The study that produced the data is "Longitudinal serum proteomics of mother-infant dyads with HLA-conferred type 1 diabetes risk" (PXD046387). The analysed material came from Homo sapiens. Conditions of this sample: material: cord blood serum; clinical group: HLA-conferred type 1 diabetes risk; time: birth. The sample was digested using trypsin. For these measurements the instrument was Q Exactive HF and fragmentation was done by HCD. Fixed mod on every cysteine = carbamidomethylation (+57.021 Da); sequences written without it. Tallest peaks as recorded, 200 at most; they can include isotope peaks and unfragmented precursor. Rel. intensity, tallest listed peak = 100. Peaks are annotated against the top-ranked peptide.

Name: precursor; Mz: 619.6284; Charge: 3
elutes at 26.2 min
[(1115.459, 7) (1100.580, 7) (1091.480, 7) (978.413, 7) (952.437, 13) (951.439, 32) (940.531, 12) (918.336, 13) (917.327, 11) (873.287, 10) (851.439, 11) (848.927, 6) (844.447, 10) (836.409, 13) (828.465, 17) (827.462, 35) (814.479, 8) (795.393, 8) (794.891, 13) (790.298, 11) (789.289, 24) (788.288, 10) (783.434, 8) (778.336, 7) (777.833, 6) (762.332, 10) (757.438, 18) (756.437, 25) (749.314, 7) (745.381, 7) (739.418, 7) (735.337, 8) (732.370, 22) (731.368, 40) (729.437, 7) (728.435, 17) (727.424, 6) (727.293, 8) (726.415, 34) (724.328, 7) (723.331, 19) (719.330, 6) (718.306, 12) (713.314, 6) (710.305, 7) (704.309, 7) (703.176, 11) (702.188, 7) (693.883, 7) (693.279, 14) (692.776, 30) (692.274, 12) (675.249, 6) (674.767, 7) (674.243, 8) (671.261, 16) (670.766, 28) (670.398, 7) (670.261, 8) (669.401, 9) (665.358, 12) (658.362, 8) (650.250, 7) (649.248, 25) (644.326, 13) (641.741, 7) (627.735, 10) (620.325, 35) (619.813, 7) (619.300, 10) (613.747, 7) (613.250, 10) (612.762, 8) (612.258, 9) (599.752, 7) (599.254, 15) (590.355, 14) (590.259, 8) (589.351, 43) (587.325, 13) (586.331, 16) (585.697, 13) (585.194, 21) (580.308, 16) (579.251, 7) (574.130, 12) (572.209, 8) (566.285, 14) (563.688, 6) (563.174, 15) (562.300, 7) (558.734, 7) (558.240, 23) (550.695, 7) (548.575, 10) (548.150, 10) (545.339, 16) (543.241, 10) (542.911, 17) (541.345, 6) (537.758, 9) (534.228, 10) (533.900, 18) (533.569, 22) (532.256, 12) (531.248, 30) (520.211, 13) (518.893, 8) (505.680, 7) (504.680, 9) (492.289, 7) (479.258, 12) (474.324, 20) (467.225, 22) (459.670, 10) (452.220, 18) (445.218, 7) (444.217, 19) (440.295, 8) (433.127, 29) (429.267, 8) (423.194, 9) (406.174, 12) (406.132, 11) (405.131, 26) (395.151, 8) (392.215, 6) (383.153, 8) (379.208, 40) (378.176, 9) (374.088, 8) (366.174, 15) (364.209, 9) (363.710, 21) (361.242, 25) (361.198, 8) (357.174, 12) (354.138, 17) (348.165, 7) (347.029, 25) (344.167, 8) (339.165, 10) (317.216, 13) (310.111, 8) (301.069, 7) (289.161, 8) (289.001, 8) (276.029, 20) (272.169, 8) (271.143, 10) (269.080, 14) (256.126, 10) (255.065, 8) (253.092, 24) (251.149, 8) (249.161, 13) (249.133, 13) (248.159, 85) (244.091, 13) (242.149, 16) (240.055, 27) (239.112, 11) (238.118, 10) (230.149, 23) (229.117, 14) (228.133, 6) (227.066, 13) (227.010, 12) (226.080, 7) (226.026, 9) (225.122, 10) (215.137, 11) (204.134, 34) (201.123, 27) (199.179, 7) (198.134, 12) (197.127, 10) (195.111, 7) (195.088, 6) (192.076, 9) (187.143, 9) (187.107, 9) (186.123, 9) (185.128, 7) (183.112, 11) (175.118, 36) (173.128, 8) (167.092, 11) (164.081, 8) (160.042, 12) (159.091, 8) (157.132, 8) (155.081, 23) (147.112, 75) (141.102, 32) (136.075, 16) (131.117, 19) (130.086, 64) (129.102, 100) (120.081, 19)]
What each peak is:
129.102: y1-H2O
130.086: y1-NH3
147.112: y1
225.122: b2-NH3
230.149: y2-H2O
242.149: b2
248.159: y2
249.161: y2 iso1
339.165: internal NEL-H2O
354.138: internal THD
357.174: internal NEL
361.198: b3-H2O
361.242: y3
363.710: y6(2+)
364.209: y6(2+) iso1
366.174: internal HDI
379.208: b3
467.225: internal LTHD
474.324: y4
479.258: internal HDII
492.289: b4
589.351: y5
590.355: y5 iso1
674.243: b5
675.249: b5 iso1
692.274: b11(2+)
726.415: y6
727.424: y6 iso1
788.288: b6
827.462: y7
828.465: y7 iso1
917.327: b7
940.531: y8
Leading candidate: LQHLENELTHDIITK with an iron(III) ion in place of three protons (+52.911 Da); the site is not settled (prob. 90%)
Protein: Alpha-1-antitrypsin (SERPINA1, P01009); Position in protein: 284-298; Protein's organism: Homo sapiens